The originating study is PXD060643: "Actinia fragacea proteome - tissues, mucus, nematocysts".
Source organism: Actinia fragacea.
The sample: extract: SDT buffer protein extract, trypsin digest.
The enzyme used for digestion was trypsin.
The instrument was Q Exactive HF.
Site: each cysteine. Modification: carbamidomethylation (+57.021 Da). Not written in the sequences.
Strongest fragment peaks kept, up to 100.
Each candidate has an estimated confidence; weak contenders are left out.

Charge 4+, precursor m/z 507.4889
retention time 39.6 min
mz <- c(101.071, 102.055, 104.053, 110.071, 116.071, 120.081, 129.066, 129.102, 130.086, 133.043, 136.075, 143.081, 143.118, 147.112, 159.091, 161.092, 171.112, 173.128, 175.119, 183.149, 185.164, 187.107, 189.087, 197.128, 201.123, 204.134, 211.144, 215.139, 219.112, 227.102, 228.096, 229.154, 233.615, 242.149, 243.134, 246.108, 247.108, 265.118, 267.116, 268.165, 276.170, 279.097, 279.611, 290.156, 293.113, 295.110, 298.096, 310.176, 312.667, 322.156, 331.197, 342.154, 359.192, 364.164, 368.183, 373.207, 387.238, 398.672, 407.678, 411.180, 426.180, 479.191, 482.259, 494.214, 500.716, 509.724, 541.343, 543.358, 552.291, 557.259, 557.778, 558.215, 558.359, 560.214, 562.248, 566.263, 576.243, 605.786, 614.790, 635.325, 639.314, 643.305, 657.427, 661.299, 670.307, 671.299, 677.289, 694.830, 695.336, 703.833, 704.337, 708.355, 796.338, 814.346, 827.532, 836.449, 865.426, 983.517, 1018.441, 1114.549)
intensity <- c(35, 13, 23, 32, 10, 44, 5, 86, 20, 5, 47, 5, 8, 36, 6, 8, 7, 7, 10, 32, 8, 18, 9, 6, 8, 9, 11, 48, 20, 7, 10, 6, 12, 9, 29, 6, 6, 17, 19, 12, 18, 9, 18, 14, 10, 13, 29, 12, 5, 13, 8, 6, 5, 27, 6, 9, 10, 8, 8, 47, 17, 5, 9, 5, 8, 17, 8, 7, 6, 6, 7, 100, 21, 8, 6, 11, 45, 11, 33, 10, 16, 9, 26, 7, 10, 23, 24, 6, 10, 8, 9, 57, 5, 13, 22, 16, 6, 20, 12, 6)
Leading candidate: CHLMIQPLGYHTPDCGK, probability 99%
Formula: C87H135N25O25S3
Calculated mass: 2025.9223 Da
Explained intensity: 33%
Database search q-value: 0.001
Protein: Betaine--homocysteine S-methyltransferase 1-like (LOC116294619, A0A6P8HSE7)
Location: 236-252
Observed mass: 2025.926 Da
Stretches of unproven order: C1-H2, M4-Y10
Marked peaks:
147.11  y1+
204.13  y2+
364.16  y3+
479.19  y4+
576.24  y5+
677.29  y6+
814.35  y7+
407.68  y7++
865.43  y15++
298.10  b2+
411.18  b3+
129.10  y1-H2O+
130.09  y1-NH3+
187.11  y2-NH3+
796.34  y7-H2O+
398.67  y7-H2O++
133.04  a1+
268.17  internal PLG
101.07  imm. Q
104.05  imm. M
110.07  imm. H
136.08  imm. Y